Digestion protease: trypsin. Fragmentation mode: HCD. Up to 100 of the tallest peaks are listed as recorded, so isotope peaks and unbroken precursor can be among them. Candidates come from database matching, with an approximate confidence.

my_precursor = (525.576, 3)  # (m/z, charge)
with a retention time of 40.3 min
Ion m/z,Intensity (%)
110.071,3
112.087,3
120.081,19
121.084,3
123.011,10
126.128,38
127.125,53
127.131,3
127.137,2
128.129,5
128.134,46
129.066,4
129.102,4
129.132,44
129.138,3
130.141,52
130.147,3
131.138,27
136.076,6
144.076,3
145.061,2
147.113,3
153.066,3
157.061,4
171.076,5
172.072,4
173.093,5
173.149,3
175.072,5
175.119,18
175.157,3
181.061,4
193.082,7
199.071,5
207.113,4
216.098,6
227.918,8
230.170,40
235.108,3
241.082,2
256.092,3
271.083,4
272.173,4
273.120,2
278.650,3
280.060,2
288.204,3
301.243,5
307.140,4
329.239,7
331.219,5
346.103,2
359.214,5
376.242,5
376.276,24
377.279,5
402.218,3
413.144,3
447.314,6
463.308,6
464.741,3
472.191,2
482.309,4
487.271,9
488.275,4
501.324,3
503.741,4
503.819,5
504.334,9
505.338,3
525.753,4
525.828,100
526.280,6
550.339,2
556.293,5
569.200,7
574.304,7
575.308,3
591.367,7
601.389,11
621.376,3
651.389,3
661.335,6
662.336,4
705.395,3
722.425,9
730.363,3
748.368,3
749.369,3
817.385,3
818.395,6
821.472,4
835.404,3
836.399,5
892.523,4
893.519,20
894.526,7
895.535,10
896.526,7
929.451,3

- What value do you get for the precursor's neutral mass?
  Taking the proton mass 1.00728 off the m/z and then multiplying by 3 gives 1573.706 Da.

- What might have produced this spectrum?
  - [TMT6plex]-EQSSSSFSQGQSS [99%]

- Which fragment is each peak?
  reporter at 127.125; reporter at 130.141; reporter at 128.134; reporter at 129.132; tag ion at 230.170; reporter at 126.128; reporter at 131.138; imm(F) at 120.081; b2 at 487.271; y2 at 193.082; b3 at 574.304; b4 at 661.335; b3-H2O at 556.293; b1 at 359.214; y2-H2O at 175.072; a1 at 331.219; reporter at 128.129; b4 13C at 662.336; b2 13C at 488.275; reporter at 129.138; reporter at 130.147; b6-H2O at 817.385; b5 at 748.368; b3 13C at 575.308; imm(F) 13C at 121.084; b5 13C at 749.369; b5-H2O at 730.363; reporter at 127.131; b6 at 835.404; reporter at 127.137

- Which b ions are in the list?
  b1, b2, b3, b4, b5 and b6.